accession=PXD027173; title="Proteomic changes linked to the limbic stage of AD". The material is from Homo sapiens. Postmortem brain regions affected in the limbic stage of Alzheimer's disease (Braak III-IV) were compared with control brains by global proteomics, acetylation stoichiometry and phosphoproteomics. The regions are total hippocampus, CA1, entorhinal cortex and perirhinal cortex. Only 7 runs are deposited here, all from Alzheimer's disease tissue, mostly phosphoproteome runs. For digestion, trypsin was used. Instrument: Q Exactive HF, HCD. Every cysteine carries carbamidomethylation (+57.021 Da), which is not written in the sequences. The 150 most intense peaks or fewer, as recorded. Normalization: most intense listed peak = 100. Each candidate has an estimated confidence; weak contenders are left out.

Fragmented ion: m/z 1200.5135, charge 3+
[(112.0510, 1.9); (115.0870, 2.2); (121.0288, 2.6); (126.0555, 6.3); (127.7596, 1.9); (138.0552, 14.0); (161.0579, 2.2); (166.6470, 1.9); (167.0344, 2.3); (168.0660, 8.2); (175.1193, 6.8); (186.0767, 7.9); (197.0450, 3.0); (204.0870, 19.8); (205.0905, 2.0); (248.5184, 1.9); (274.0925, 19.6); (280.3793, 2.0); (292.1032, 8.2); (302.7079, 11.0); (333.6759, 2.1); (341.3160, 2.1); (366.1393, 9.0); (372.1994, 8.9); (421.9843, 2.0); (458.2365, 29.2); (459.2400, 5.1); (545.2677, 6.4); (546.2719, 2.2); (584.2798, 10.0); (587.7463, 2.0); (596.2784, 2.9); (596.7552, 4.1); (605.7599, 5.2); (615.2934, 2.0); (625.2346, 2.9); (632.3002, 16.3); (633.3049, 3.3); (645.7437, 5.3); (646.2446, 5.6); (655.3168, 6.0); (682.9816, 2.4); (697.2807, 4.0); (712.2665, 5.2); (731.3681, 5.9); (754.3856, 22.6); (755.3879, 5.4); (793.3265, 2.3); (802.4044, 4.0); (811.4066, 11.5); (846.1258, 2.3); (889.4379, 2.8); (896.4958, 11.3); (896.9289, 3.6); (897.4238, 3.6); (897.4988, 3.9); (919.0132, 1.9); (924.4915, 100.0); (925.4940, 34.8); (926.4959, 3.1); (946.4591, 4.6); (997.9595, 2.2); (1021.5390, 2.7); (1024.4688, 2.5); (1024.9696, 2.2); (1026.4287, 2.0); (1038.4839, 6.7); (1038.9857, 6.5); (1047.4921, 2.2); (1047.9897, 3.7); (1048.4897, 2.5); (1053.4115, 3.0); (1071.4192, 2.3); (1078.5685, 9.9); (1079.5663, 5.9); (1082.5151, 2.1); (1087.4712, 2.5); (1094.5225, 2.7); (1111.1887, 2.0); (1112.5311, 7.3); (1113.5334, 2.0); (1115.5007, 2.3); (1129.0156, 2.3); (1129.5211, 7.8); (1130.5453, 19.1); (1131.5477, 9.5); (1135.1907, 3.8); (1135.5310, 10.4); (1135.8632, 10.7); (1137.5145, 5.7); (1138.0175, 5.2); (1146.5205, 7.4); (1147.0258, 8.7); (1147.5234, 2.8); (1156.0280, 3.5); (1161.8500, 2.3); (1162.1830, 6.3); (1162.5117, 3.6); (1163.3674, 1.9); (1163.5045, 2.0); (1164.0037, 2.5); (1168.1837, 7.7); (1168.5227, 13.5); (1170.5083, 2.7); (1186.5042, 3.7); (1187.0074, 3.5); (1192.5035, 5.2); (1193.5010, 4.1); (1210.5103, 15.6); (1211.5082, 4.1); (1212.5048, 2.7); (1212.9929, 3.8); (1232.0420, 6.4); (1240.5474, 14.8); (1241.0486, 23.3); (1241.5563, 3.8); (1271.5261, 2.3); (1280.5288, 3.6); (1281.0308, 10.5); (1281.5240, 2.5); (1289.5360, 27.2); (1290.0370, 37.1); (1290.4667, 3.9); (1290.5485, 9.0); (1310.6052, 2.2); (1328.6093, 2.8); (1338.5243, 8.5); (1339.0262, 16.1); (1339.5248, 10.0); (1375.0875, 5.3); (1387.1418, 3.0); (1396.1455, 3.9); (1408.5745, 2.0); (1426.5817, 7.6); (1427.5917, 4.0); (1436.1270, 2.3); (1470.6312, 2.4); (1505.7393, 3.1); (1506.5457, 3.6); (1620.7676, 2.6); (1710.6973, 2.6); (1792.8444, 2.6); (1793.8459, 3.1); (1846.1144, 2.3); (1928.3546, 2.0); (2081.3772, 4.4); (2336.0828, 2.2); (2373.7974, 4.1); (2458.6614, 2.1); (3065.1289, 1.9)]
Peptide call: SAGRPDAVGLPGPGGSEDTAS(+79.97)DVSEPS(+79.97)GSAVSSPGER (0.90)
PTMs: phosphorylation on S21 and phosphorylation on S27; Chemical formula: C139H225N43O65P2; Calculated mass: 3598.5098 Da; Mass error: +2.5 ppm; Explained intensity: 56%; Source protein: Isoform LCRMP-1 of Dihydropyrimidinase-related protein 1 (CRMP1, Q14194-2); Organism: Homo sapiens; Stretches of unproven order: S1-R4, P5-D6, P13-E17, T19-A20, S21-V23, S24-E25, P26-S27, P34-E36
Assignments: 175.1193 = y1, 372.1994 = b4, 458.2365 = y4, 459.2400 = y4+i, 545.2677 = y5, 546.2719 = y5+i, 584.2798 = b6, 596.7552 = y12-H2O²⁺, 605.7599 = y12²⁺, 632.3002 = y6, 633.3049 = y6+i, 655.3168 = b7, 731.3681 = y7, 754.3856 = b8, 755.3879 = b8+i, 802.4044 = y8, 811.4066 = b9, 889.4379 = y9, 896.4958 = a10, 896.9289 = b20²⁺, 897.4238 = b20²⁺+i, 897.4988 = a10+i, 924.4915 = b10, 925.4940 = b10+i, 926.4959 = b10+2i, 946.4591 = y10, 1021.5390 = b11, 1038.4839 = b23-H3PO4²⁺, 1038.9857 = b23-H3PO4²⁺+i, 1078.5685 = b12, 1079.5663 = b12+i, 1087.4712 = b23²⁺, 1112.5311 = y12-H3PO4, 1113.5334 = y12-H3PO4+i, 1146.5205 = b25-H3PO4²⁺, 1147.0258 = b25-H3PO4²⁺+i, 1147.5234 = b25-H3PO4²⁺+2i, 1186.5042 = b25-H2O²⁺, 1187.0074 = b25-H2O²⁺+i, 1192.5035 = y12-H2O, 1193.5010 = y12-H2O+i, 1210.5103 = y12, 1211.5082 = y12+i, 1212.5048 = y12+2i, 1289.5360 = y27-H3PO4²⁺, 1290.0370 = y27-H3PO4²⁺+i, 1290.5485 = y27-H3PO4²⁺+2i, 1328.6093 = y14-H3PO4, 1338.5243 = y27²⁺, 1339.0262 = y27²⁺+i, 1339.5248 = y27²⁺+2i, 1408.5745 = y14-H2O, 1426.5817 = y14, 1427.5917 = y14+i, 1505.7393 = b17, 1620.7676 = b18, 1792.8444 = b20, 1793.8459 = b20+i